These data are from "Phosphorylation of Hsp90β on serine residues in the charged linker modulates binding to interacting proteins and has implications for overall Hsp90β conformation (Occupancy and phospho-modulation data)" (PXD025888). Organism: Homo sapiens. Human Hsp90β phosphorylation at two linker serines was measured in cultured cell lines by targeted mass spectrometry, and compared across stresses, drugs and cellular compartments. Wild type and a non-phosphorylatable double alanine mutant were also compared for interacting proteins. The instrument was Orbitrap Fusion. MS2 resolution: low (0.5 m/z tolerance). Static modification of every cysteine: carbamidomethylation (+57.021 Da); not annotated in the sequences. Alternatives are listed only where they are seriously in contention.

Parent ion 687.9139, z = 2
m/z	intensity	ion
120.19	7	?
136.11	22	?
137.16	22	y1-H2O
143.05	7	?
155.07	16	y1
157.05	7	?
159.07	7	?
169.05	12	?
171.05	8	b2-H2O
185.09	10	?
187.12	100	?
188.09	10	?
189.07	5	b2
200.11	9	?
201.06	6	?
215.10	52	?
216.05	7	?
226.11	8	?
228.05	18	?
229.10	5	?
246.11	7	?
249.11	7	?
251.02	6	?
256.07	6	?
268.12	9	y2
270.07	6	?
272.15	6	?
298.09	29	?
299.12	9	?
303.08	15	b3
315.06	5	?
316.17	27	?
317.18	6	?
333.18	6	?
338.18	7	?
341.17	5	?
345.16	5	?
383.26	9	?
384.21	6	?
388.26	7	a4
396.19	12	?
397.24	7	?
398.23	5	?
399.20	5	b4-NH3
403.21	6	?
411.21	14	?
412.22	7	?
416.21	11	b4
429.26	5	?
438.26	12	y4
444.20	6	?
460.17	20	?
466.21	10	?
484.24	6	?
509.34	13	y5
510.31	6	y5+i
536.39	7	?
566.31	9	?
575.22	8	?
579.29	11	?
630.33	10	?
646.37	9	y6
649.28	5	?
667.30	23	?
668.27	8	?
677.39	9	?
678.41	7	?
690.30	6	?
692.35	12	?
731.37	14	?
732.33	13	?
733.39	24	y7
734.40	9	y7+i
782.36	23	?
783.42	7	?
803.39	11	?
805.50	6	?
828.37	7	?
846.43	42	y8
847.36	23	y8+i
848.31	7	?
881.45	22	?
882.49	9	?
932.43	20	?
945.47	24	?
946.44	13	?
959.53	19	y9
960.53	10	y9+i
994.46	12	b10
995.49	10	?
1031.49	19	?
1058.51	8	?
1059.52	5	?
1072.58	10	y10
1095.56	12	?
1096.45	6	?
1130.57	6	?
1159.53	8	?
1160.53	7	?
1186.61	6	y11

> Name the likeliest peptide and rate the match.
TSNLLLSHAGILK[Label:13C(6)15N(2)] 99%

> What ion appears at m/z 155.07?
At m/z 155.07: y1, corresponding to the last residue (K), charge 1+.